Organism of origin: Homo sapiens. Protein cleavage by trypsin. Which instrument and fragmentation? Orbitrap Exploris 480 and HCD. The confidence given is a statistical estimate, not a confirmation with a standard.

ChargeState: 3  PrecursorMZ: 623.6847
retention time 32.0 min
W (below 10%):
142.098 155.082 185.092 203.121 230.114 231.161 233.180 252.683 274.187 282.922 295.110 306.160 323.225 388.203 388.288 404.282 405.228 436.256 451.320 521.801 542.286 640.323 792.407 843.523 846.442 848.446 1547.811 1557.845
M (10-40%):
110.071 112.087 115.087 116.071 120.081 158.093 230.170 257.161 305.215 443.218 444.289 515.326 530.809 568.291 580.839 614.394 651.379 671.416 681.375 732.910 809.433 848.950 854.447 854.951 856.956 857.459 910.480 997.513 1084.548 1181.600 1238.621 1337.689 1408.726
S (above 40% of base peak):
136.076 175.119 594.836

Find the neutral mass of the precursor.
The neutral mass is 1868.032 Da, from (m/z − 1.00728) × 3.

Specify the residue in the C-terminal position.
Arginine, R.

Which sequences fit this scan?
- [TMTpro]-RAVGPSSTQLYMVR: 99%

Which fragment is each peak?
112.087 imm(R-NH3), 136.076 imm(Y), 155.082 GP internal, 158.093 y1-NH3, 175.119 y1, 185.092 PS internal, 230.114 TQ internal, 231.161 b1 2+, 257.161 y2-NH3, 274.187 y2, 295.110 YM internal, 305.215 whole tag, 388.203 y3-NH3, 405.228 y3, 515.326 b2-NH3, 521.801 b8-H2O 2+, 530.809 b8 2+, 568.291 y4, 594.836 b9 2+, 614.394 b3-NH3, 651.379 b10 2+, 671.416 b4-NH3, 681.375 y5, 732.910 b11 2+, 792.407 y6-NH3, 809.433 y6, 910.480 y7, 997.513 y8, 1084.548 y9, 1181.600 y10, 1238.621 y11, 1337.689 y12, 1408.726 y13